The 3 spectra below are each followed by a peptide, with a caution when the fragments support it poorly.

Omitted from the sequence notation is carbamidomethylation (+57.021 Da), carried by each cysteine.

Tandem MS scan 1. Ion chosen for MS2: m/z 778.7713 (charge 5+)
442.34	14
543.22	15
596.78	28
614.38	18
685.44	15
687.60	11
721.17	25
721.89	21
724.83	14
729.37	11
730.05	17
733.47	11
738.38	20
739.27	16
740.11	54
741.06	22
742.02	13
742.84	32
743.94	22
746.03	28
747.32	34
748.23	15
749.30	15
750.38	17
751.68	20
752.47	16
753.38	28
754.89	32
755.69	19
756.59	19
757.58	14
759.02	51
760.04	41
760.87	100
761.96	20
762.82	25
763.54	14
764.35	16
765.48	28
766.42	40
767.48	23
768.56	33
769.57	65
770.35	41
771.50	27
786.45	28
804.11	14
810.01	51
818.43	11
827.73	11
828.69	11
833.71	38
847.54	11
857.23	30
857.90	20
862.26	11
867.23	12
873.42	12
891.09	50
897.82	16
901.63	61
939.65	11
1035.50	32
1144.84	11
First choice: TWHERDQDMSSPTTMKKPEKPLFSSASPQDSSPR via the M+1 peak [45%]; anything else [55%]
Assigned peaks:
442.34	14	?
543.22	15	y5-H2O
596.78	28	?
614.38	18	?
685.44	15	?
687.60	11	b17+++ or b11++
721.17	25	?
721.89	21	?
724.83	14	?
729.37	11	?
730.05	17	?
733.47	11	?
738.38	20	?
739.27	16	?
740.11	54	y20+++
741.06	22	?
742.02	13	?
742.84	32	?
743.94	22	?
746.03	28	?
747.32	34	?
748.23	15	?
749.30	15	?
750.38	17	?
751.68	20	?
752.47	16	?
753.38	28	?
754.89	32	?
755.69	19	?
756.59	19	?
757.58	14	?
759.02	51	?
760.04	41	?
760.87	100	?
761.96	20	?
762.82	25	?
763.54	14	?
764.35	16	?
765.48	28	?
766.42	40	?
767.48	23	?
768.56	33	?
769.57	65	?
770.35	41	?
771.50	27	?
786.45	28	y7
804.11	14	?
810.01	51	?
818.43	11	?
827.73	11	?
828.69	11	?
833.71	38	?
847.54	11	?
857.23	30	?
857.90	20	?
862.26	11	?
867.23	12	?
873.42	12	y8
891.09	50	?
897.82	16	?
901.63	61	?
939.65	11	?
1035.50	32	b27+++
1144.84	11	?

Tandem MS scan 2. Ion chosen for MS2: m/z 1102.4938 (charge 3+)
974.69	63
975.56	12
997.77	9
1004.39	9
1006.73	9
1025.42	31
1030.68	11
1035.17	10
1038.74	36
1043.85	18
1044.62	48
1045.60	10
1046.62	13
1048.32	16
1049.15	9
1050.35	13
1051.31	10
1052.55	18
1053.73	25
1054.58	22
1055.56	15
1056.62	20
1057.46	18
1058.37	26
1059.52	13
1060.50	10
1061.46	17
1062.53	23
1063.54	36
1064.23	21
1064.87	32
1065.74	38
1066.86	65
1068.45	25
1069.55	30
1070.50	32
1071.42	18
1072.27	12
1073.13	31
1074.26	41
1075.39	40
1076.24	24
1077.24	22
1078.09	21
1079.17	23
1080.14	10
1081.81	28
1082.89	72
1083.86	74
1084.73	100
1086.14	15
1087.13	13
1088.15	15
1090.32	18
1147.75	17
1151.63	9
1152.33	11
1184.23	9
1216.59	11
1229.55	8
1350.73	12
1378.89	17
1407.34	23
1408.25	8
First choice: SSGPYGGGGQYFAKPRNQGGYGGSSSSSSYGSGR via the M+1 peak [60%]; anything else [40%]
Assigned peaks:
974.69	63	y20++
975.56	12	?
997.77	9	?
1004.39	9	?
1006.73	9	?
1025.42	31	y31+++ or b32+++
1030.68	11	?
1035.17	10	?
1038.74	36	y21++
1043.85	18	?
1044.62	48	?
1045.60	10	?
1046.62	13	?
1048.32	16	?
1049.15	9	?
1050.35	13	?
1051.31	10	?
1052.55	18	?
1053.73	25	?
1054.58	22	?
1055.56	15	?
1056.62	20	?
1057.46	18	?
1058.37	26	?
1059.52	13	?
1060.50	10	?
1061.46	17	y11
1062.53	23	?
1063.54	36	?
1064.23	21	?
1064.87	32	?
1065.74	38	b21++
1066.86	65	?
1068.45	25	?
1069.55	30	?
1070.50	32	?
1071.42	18	?
1072.27	12	?
1073.13	31	?
1074.26	41	y22++
1075.39	40	?
1076.24	24	?
1077.24	22	?
1078.09	21	?
1079.17	23	?
1080.14	10	?
1081.81	28	?
1082.89	72	?
1083.86	74	?
1084.73	100	?
1086.14	15	?
1087.13	13	?
1088.15	15	?
1090.32	18	?
1147.75	17	y23++
1151.63	9	?
1152.33	11	?
1184.23	9	?
1216.59	11	?
1229.55	8	b13
1350.73	12	?
1378.89	17	y28++
1407.34	23	y29++
1408.25	8	?

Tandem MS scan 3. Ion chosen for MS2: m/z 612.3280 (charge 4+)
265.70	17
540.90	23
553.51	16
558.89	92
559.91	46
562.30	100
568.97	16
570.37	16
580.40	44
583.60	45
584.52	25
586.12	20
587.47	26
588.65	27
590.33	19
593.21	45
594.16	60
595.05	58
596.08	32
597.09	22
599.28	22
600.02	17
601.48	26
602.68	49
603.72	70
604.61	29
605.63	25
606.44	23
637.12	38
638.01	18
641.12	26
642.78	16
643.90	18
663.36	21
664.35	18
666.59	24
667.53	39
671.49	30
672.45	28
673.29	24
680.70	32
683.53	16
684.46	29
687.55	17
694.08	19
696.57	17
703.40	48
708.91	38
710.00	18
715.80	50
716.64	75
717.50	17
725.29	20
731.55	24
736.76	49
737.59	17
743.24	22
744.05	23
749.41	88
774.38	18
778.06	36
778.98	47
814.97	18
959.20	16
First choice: ISVM[Oxidation]GGEQAANVLATITKDQRAR via the M+1 peak [99%]
Elemental formula: C101H177N33O35S; Calculated mass: 2444.2806 Da; From protein: Methylcrotonoyl-CoA carboxylase beta chain, mitochondrial (MCCC2, Q9HCC0); Position in protein: 470-492
Assigned peaks:
265.70	17	y4++
540.90	23	?
553.51	16	?
558.89	92	?
559.91	46	?
562.30	100	?
568.97	16	?
570.37	16	?
580.40	44	?
583.60	45	?
584.52	25	?
586.12	20	?
587.47	26	b12++
588.65	27	?
590.33	19	?
593.21	45	?
594.16	60	?
595.05	58	?
596.08	32	?
597.09	22	?
599.28	22	?
600.02	17	?
601.48	26	?
602.68	49	?
603.72	70	?
604.61	29	?
605.63	25	?
606.44	23	?
637.12	38	y11++
638.01	18	?
641.12	26	?
642.78	16	?
643.90	18	b13++
663.36	21	?
664.35	18	?
666.59	24	?
667.53	39	?
671.49	30	?
672.45	28	?
673.29	24	?
680.70	32	?
683.53	16	?
684.46	29	?
687.55	17	?
694.08	19	?
696.57	17	?
703.40	48	?
708.91	38	?
710.00	18	?
715.80	50	?
716.64	75	?
717.50	17	?
725.29	20	?
731.55	24	?
736.76	49	?
737.59	17	?
743.24	22	?
744.05	23	?
749.41	88	y21+++
774.38	18	?
778.06	36	?
778.98	47	y14++
814.97	18	y15++
959.20	16	?

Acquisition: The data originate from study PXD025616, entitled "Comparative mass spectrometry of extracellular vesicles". Species in the dataset: Homo sapiens and Mus musculus. The study profiles proteins on extracellular vesicles from highly and poorly metastatic breast cancer cell lines, human and mouse, to find metastasis-related EV cargo such as integrins. It also pulls down integrin alpha-v (ITGAV) and associated proteins from human breast cancer cell lysates to find proteins that may shuttle integrins into EVs. Conditions of this sample: treatment: ITGAV immunoprecipitation; extract: anti-ITGAV pull-down with streptavidin magnetic beads. Proteolysis was carried out with trypsin. Precursors were fragmented using CID; instrument: Orbitrap Fusion Lumos. MS2 resolution: low (0.5 m/z tolerance).